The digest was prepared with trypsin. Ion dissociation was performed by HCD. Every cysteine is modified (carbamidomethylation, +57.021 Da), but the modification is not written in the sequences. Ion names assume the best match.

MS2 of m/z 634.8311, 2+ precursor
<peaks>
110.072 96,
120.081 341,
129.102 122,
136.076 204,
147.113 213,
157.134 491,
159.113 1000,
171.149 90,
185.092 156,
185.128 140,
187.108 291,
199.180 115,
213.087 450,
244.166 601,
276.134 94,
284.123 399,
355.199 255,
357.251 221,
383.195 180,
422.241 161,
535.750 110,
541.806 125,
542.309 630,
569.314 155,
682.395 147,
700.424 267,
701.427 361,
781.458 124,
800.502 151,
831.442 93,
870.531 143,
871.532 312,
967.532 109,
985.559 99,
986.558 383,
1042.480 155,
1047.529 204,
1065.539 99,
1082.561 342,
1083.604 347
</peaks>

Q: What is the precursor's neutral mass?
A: 1267.648 Da, calculated as (m/z − 1.00728) × 2.

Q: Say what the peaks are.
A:
  120.081 imm F
  129.102 y1-H2O
  147.113 y1
  159.113 a2
  187.108 b2
  284.123 b3-H2O
  422.241 y3
  569.314 y4
  682.395 y5
  781.458 y6
  967.532 y8
  1065.539 y9-NH3
  1082.561 y9

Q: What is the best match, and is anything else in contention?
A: SVDGEVLFFQK
Posterior probability: 99%
Other candidates: none

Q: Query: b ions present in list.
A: b2.

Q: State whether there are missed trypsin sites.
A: No, none.